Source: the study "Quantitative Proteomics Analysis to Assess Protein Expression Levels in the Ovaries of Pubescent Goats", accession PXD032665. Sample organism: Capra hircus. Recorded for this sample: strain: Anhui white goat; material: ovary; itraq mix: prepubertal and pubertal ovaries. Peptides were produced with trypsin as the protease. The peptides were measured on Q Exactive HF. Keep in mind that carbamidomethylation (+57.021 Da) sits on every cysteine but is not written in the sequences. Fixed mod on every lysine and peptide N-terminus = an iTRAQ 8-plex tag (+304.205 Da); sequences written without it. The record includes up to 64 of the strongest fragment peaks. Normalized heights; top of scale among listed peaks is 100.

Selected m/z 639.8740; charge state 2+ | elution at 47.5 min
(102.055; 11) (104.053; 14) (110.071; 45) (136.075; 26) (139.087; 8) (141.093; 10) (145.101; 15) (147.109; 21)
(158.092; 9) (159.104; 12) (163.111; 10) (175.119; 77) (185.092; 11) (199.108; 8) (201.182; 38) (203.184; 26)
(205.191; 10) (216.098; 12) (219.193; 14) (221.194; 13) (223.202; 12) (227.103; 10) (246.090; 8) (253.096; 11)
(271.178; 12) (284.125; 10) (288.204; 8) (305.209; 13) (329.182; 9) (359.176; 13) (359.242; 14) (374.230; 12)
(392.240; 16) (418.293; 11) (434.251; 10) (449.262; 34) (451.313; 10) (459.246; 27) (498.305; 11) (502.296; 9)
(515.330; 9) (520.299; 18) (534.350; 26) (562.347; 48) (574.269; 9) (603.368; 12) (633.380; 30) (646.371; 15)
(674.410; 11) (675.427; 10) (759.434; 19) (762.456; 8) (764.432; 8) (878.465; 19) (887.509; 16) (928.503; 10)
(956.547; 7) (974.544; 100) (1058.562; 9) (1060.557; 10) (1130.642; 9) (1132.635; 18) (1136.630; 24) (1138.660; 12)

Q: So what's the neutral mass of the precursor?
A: With 1.00728 as the proton mass, (m/z − 1.00728) × 2 = 1277.733 Da.

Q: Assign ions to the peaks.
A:
| m/z | ion |
|---|---|
| 175.119 | y1 |
| 288.204 | y2 |
| 515.330 | y4 |
| 646.371 | y5 |
| 887.509 | y7 |
| 392.240 | b1 |
| 520.299 | b2 |
| 633.380 | b3 |
| 764.432 | b4 |
| 878.465 | b5 |
| 158.092 | y1-17 |
| 271.178 | y2-17 |
| 498.305 | y4-17 |
| 502.296 | b2-18 |
| 974.544 | b6-17 |
| 359.176 | internal LMN |
| 104.053 | M immonium |

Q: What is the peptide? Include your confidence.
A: SQLMNLIR
P(correct): 99%

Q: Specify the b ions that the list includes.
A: b1, b2, b3, b4 and b5.

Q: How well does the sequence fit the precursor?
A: The m/z should be 639.8789 in theory, so the error is -7.7 ppm.